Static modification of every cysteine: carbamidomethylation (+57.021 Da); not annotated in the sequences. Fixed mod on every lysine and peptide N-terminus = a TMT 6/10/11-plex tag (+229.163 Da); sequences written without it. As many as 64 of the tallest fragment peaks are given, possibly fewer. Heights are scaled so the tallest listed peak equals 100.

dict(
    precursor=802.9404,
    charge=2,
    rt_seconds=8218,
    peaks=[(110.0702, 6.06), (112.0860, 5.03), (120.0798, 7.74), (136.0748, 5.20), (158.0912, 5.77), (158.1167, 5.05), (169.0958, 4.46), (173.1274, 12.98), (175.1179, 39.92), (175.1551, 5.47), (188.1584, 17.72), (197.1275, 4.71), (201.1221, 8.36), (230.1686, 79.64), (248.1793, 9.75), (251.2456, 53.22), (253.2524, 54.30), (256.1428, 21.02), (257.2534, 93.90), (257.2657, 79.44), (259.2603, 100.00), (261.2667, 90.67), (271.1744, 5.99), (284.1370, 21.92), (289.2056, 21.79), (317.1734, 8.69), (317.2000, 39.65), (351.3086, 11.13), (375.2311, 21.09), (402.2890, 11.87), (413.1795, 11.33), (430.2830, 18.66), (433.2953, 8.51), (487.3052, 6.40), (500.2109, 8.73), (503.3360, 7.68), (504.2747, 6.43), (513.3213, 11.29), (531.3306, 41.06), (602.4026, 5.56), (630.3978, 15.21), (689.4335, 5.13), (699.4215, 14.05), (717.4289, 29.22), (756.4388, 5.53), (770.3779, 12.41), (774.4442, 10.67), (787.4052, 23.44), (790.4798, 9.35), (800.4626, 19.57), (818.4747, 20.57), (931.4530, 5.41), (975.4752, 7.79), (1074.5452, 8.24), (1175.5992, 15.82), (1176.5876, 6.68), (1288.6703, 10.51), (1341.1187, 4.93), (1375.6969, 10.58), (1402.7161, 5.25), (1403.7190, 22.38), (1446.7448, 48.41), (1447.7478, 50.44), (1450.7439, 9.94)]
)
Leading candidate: SLTVSTPWESLR (confident, 99%)
Chemical formula: C69[13C]4H118N17[15N]O22
Theoretical neutral mass: 1603.8773 Da
Precursor mass error: -6.9 ppm
Intensity explained: 39%
Order not shown by the fragments: P7-W8, S10-L11
Identified fragments:
112.09	Imm-R-NH3
158.09	y1-NH3+
175.12	y1+
230.17	tag ion
271.17	y2-NH3+
289.21	a1+
317.20	b1+
375.23	y3+
402.29	a2+
413.18	internal-PWE
430.28	b2+
500.21	internal-PWES
503.34	a3+
504.27	y4+
513.32	b3-H2O+
531.33	b3+
602.40	a4+
630.40	b4+
689.43	a5+
699.42	b5-H2O+
717.43	b5+
770.38	y6-NH3+
787.41	y6+
790.48	a6+
800.46	b6-H2O+
818.47	b6+
975.48	y8+
1074.55	y9+
1175.60	y10+
1288.67	y11+

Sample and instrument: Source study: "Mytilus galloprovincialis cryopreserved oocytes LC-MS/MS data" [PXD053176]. Sampled organism(s): Mytilus galloprovincialis. Experimental condition: material: oocytes; multiplexed conditions: seawater control, DMSO 1.5 M, ethylene glycol 1.5 M, each cryoprotectant with flash freezing or monitored slow freezing; fraction: 7. Digestion enzyme: trypsin. Data were collected on LTQ Orbitrap Elite.